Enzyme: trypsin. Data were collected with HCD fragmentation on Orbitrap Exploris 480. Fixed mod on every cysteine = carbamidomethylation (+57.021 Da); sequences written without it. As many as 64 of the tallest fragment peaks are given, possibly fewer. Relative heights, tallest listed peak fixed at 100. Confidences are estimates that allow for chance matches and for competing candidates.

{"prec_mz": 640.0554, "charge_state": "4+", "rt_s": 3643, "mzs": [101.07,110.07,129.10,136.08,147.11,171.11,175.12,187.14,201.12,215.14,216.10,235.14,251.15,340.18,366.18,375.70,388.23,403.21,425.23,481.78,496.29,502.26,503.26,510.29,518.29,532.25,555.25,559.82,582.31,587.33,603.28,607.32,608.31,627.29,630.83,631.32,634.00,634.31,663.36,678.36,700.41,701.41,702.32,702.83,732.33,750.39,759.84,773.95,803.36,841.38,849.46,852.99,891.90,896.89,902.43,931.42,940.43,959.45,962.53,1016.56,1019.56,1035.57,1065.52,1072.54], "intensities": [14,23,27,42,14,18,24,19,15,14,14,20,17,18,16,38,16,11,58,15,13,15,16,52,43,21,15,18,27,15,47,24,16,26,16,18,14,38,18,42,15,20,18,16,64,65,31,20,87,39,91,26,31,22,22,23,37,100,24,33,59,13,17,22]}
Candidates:
* LHDIQAPTYDCNREPIMDVNR, 0.99
PTMs: only the fixed ones
Elemental formula: C107H169N33O36S2
Explained intensity: 24%
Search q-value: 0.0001
Precursor neutral mass: 2556.192 Da
Order not fixed by the main ion series: L1-H2, I4-Q5, D10-M17, V19-N20
Ion assignments: 101.07 is imm Q, 110.07 is imm H, 136.08 is imm Y, 175.12 is y1, 251.15 is b2, 366.18 is b3, 388.23 is y3, 496.29 is int(REPI), 503.26 is y4, 607.32 is b5, 627.29 is y15+++, 678.36 is b6, 759.84 is y12++, 841.38 is y13++, 891.90 is y14++, 931.42 is y15-H2O++, 940.43 is y15++
Likely interfering peptide: DRVPGGPAVIGVAEAENNR (3+), giving 403.21 is y3, 532.25 is y4, 603.28 is y5, 732.33 is y6, 750.39 is b8, 849.46 is b9, 902.43 is y8, 959.45 is y9, 1019.56 is b11, 1072.54 is y10